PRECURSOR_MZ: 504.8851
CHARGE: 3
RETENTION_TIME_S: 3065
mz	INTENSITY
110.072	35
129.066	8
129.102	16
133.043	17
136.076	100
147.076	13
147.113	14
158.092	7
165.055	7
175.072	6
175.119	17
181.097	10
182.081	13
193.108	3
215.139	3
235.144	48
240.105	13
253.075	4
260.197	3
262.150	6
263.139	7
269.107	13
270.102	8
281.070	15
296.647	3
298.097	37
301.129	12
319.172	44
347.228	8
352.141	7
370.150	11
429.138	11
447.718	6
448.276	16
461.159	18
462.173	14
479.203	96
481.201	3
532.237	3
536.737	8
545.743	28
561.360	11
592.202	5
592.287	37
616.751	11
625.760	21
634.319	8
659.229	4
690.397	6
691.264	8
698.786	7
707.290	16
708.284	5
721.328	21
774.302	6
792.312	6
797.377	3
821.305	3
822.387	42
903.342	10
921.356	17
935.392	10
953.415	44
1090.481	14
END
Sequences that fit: {"VYC[Carbamidomethyl]HMTEIC[Carbamidomethyl]GSR": "99%"}
Chemical formula: C61H97N19O20S3; Theoretical neutral mass: 1511.6319 Da; Error: +1.0 ppm; Intensity explained: 77%; Cleavages seen: 11 of 11; Order not fixed by the main ion series: none
Peak annotations: 175.119 (y1), 262.150 (y2), 319.172 (y3), 479.203 (y4), 240.105 (y4^2), 592.287 (y5), 296.647 (y5^2), 721.328 (y6), 822.387 (y7), 953.415 (y8), 1090.481 (y9), 545.743 (y9^2), 625.760 (y10^2), 707.290 (y11^2), 263.139 (b2), 691.264 (b5), 792.312 (b6), 921.356 (b7), 158.092 (y1-NH3), 462.173 (y4-NH3), 536.737 (y9-H2O^2), 616.751 (y10-H2O^2), 698.786 (y11-NH3^2), 774.302 (b6-H2O), 903.342 (b7-H2O), 235.144 (a2), 269.107 (int HM), 270.102 (int C[Carbamidomethyl]H-CO), 298.097 (int C[Carbamidomethyl]H), 429.138 (int C[Carbamidomethyl]HM), 461.159 (int YC[Carbamidomethyl]H), 592.202 (int YC[Carbamidomethyl]HM), 110.072 (imm H), 133.043 (imm C(cam)), 136.076 (imm Y)

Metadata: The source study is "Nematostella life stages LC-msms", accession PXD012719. Taxonomy: Nematostella vectensis. The digestion used trypsin. The measurements used Q Exactive as the mass spectrometer and HCD for fragmentation.